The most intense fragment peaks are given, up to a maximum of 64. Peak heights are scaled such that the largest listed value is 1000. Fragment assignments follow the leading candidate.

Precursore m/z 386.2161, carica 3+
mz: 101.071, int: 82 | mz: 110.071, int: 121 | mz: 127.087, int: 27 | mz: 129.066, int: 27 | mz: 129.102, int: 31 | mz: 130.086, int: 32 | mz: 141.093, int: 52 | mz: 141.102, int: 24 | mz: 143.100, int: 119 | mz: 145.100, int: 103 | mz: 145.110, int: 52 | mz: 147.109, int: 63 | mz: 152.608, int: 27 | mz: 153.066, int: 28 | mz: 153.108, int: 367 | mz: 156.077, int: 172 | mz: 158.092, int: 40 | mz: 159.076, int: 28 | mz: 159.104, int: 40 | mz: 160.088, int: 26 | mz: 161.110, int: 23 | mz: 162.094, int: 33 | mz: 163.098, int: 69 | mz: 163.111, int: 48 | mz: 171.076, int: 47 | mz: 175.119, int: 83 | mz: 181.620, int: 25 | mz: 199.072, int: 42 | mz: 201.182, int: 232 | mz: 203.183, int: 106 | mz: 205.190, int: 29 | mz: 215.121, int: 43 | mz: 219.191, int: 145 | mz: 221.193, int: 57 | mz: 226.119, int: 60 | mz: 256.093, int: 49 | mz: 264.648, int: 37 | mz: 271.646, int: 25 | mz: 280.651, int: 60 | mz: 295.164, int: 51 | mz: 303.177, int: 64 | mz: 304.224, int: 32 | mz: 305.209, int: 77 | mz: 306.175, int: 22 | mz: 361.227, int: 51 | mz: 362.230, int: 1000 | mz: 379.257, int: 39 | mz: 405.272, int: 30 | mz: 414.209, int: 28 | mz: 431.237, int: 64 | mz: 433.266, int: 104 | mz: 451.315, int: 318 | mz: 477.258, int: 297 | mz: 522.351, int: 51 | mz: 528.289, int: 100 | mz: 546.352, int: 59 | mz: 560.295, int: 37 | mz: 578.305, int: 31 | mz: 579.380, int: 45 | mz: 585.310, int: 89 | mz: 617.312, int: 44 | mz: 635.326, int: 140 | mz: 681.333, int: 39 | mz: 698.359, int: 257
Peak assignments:
175.12	y1 +R
303.18	y3 +GA
431.24	y4 +Q
528.29	y5 +P
264.65	y5²⁺
585.31	y6 +G
698.36	y7 +P(+15.99)
362.23	b1 +(+304.21)-G
158.09	y1-NH3
414.21	y4-NH3
681.33	y7-NH3
101.07	Q immonium
Top candidate: (+304.21)-GPP(+15.99)GPQGAR [0.90]
Modified residues: an iTRAQ 8-plex tag on the N-terminus and oxidation on P3
Precursor error: -3.3 ppm
Share of listed intensity explained: 33%
Backbone bonds with an ion: 7 of 8
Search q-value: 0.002
Order not fixed by the main ion series: G7-A8

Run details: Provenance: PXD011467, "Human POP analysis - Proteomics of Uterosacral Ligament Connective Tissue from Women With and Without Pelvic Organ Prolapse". Species sampled: Homo sapiens. Conditions of this sample: material: uterosacral ligament connective tissue. Protease: trypsin. MS used: Q Exactive.